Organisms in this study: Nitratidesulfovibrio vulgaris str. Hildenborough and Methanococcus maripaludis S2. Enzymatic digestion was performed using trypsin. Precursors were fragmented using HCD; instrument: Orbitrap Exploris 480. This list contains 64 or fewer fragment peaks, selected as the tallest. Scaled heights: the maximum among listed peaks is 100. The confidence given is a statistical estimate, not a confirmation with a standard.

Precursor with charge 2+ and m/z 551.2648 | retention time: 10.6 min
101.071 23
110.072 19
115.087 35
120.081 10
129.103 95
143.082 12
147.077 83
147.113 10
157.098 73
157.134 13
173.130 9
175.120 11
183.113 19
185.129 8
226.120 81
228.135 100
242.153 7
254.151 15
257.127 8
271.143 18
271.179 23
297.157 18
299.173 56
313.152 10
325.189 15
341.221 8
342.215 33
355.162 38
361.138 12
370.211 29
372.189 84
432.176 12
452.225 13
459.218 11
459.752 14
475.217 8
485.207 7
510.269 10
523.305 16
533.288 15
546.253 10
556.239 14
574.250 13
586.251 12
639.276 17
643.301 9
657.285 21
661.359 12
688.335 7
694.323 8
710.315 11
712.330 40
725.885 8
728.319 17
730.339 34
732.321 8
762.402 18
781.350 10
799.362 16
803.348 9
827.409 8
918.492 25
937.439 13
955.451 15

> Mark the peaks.
228.135 is b3+, 129.103 is a2+, 372.189 is y4+, 147.077 is y2+, 226.120 is internal PQ, 157.098 is b2+, 299.173 is b4+, 712.330 is b9-H2O+, 355.162 is y4-NH3+, 115.087 is internal AA-CO, 730.339 is b9+, 342.215 is a5+, 370.211 is b5+, 101.071 is immonium Q, 271.179 is a4+, 657.285 is y7-H2O+, 271.143 is internal AAAG, 297.157 is internal PQA, 955.451 is b11+, 556.239 is y6-H2O+, 574.250 is y6+, 937.439 is b11-H2O+, 143.082 is internal AA, 361.138 is internal GTDS, 459.218 is y5+, 313.152 is internal SPQ, 510.269 is b7-H2O+, 803.348 is y9+, 643.301 is b8+, 732.321 is y8+, 257.127 is y3-H2O+

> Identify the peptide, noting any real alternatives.
GVAAAGTDSPQAG 99%
Apparently also in the isolation window: ALGVDGKEVSK, 2+, precursor 551.81. Ions: 147.113 is y1+, 185.129 is b2+, 242.153 is b3+, 341.221 is b4+, 762.402 is y7+, 918.492 is y9+